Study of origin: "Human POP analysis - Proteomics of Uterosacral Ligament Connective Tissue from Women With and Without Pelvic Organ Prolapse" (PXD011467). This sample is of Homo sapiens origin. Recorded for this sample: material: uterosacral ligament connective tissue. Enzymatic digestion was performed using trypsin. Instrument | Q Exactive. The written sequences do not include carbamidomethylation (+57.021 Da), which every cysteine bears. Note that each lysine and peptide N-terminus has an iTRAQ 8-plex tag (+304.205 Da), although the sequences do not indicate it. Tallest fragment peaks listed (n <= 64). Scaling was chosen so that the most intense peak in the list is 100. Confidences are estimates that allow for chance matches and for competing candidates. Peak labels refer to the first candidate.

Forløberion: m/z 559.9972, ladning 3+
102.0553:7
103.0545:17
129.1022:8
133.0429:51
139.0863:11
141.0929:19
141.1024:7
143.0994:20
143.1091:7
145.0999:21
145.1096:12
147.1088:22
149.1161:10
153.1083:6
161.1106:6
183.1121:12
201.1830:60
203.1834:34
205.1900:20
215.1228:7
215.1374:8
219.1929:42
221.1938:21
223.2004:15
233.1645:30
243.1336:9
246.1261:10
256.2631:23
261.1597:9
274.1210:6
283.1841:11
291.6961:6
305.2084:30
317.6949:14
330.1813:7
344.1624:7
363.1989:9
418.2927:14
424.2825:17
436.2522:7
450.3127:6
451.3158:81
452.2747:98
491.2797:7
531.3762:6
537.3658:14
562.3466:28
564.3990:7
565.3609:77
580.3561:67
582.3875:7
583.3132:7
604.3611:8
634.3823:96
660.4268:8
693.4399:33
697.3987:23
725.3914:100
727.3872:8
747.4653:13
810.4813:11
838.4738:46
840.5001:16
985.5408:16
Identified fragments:
- 451.3158: y_1
- 580.3561: y_2
- 693.4399: y_3
- 840.5001: y_4
- 452.2747: b_1
- 565.3609: b_2
- 725.3914: b_3
- 838.4738: b_4
- 985.5408: b_5
- 562.3466: y_2-H2O
- 424.2825: a_1
- 537.3658: a_2
- 697.3987: a_3
- 810.4813: a_4
- 215.1374: internal LE-CO
- 233.1645: internal IF-CO
- 243.1336: internal LE
- 246.1261: internal LC-CO
- 261.1597: internal IF
- 274.1210: internal LC
- 102.0553: imm E
- 133.0429: imm C(cam)
- 305.2084: whole tag
Ranking:
1) FLCIFLEK - 0.99
Molecular formula: C66[13C]14H128N16[15N]2O18S
Error: -5.2 ppm
Share of listed intensity explained: 55%
Observed mass: 1676.970 Da
Stretches of unproven order: none